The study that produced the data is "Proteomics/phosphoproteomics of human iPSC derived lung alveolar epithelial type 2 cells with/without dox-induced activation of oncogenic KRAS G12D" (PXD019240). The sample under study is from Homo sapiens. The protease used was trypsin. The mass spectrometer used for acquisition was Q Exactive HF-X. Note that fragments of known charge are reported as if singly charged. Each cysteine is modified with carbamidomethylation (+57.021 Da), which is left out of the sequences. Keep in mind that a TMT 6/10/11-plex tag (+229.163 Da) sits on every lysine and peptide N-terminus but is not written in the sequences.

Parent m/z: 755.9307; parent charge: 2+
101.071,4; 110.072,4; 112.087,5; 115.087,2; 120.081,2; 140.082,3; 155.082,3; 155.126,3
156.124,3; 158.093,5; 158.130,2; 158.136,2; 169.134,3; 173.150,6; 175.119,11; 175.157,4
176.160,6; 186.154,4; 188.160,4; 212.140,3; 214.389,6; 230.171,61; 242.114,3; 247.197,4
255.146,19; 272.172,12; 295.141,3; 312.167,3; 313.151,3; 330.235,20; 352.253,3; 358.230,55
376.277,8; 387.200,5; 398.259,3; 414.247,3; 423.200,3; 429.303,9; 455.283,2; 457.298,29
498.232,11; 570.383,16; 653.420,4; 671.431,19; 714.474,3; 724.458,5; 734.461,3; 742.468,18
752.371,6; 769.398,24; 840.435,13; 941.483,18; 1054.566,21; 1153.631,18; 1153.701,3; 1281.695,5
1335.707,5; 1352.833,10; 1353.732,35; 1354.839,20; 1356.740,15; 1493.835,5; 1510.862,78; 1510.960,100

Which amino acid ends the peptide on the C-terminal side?
R, arginine.

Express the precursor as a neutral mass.
1509.847 Da, i.e. (m/z − 1.00728) × 2.

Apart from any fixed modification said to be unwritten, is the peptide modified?
None.

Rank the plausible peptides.
QVLTAPGSAGQPR
Certainty: 99%

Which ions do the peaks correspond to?
101.07: imm Q
112.09: imm R-NH3
155.08: int PG
158.09: y1-NH3
175.12: y1
230.17: whole tag
242.11: int PGS
255.15: y2-NH3
272.17: y2
313.15: int APGS
330.24: a1
358.23: b1
429.30: a2
457.30: b2
498.23: int PGSAGQ
570.38: b3
653.42: b4-H2O
671.43: b4
714.47: a5
724.46: b5-H2O
742.47: b5
752.37: y8-NH3
769.40: y8
840.44: y9
941.48: y10
1054.57: y11
1153.63: y12
1510.86: precursor

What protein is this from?
Kelch domain-containing protein 4 (KLHDC4, Q8TBB5), residues 400 to 412.

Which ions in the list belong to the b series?
b1, b2, b3, b4 and b5.

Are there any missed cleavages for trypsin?
None were missed.